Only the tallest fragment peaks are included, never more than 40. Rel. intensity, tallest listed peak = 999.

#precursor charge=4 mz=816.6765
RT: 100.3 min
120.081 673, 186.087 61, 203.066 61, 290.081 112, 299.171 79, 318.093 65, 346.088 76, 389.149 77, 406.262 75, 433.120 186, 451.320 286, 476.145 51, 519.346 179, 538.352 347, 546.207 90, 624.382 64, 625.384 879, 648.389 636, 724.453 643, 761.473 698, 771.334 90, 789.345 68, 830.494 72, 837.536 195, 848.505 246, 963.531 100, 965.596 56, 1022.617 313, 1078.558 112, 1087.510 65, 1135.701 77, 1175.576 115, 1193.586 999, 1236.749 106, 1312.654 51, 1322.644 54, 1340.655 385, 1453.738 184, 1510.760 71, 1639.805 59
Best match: [+304.2071]-TIELSDDDFLGEC[+57.0215]EVTLGQIVSSK[+304.2071]
Estimated confidence: near certain, 99%
Modifications: a TMTpro tag on the N-terminus, carbamidomethylation on C13 and a TMTpro tag on K24 | Monoisotopic mass: 3262.6776 Da | Error: -0.2 ppm | Bonds covered: 21 of 23 | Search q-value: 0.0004 | Measured neutral mass: 3262.677 Da
Assignments:
  451.320 y1 +K[+304.2071]
  538.352 y2 +S
  625.384 y3 +S
  724.453 y4 +V
  837.536 y5 +I
  965.596 y6 +Q
  1022.617 y7 +G
  1135.701 y8 +L
  1236.749 y9 +T
  406.262 b1 +[+304.2071]-T
  519.346 b2 +I
  648.389 b3 +E
  761.473 b4 +L
  848.505 b5 +S
  963.531 b6 +D
  1078.558 b7 +D
  1193.586 b8 +D
  1340.655 b9 +F
  1453.738 b10 +L
  1510.760 b11 +G
  1639.805 b12 +E
  830.494 b5-H2O
  1175.576 b8-H2O
  1322.644 b9-H2O
  1312.654 a9
  186.087 int GQ
  203.066 int SD
  290.081 int EC[+57.0215]
  299.171 int LGQ
  318.093 int SDD
  346.088 int DDD
  389.149 int C[+57.0215]EV
  433.120 int SDDD
  476.145 int GEC[+57.0215]E
  120.081 imm(F)

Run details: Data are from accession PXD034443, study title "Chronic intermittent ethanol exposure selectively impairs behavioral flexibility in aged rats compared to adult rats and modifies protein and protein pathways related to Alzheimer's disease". Sample species: Rattus norvegicus. Digestion protease: trypsin. Recorded on Q Exactive HF.